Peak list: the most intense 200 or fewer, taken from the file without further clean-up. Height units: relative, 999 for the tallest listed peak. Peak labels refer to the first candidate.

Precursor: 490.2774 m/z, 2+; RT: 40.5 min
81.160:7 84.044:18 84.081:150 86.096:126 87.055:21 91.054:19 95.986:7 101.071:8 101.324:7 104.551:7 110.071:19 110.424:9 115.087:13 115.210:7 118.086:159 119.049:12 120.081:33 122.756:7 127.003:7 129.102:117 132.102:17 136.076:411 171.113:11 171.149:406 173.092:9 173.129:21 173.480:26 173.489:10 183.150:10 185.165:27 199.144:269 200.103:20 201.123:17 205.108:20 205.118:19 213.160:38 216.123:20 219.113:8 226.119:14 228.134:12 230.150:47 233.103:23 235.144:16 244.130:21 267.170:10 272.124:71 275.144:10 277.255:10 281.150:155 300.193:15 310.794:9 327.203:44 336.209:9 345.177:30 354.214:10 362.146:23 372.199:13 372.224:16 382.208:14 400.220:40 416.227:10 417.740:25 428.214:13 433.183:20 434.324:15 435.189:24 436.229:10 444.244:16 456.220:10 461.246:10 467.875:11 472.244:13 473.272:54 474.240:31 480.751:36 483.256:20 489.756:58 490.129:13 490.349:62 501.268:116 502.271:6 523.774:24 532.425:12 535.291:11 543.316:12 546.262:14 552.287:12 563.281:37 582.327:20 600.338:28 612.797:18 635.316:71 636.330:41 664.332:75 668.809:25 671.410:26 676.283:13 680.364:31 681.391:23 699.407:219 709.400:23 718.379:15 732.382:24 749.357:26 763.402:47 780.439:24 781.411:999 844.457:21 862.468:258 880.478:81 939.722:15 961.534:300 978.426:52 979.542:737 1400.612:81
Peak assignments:
118.09: y1
281.15: y2
680.36: y6
781.41: y7
880.48: y8
199.14: b2
300.19: b3
543.32: b5
600.34: b6
699.41: b7
862.47: b8
763.40: y7-H2O
382.21: y7-H2O++
582.33: b6-H2O
681.39: b7-H2O
844.46: b8-H2O
171.15: a2
671.41: a7
979.54: p
173.13: internal VT-CO
201.12: internal VT
230.15: internal TK
244.13: internal KD
272.12: internal DGV
345.18: internal TKD
400.22: internal KDGV
435.19: internal DGVY
444.24: internal VTKD
84.08: Imm-K-NH3
136.08: Imm-Y
Rank 1: VVTKDGVYV
Estimated probability: 0.99
Close rivals: none found
PTMs: none
Formula: C45H74N10O14
Mass error: +1.7 ppm
Matched intensity: 65%
Bond coverage: 7 of 8
Protein match: ATP-citrate synthase (ACLY, P53396)
Position in protein: 206-214
Protein's organism: Homo sapiens
Measured neutral mass: 978.540 Da
Residues whose order the peaks leave open: K4-D5

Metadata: organism=Homo sapiens. Sample details: run type: fraction series; strain: SK-N-MC expressing HLA-A*02:01; material: cells; health: Ewing sarcoma; treatment: untreated; extract: HLA class I peptides (bb7.2 immunoprecipitation); fraction: 5. The peptides went into the measurement without being digested by a protease. The experiment used Orbitrap Fusion as its mass spectrometer.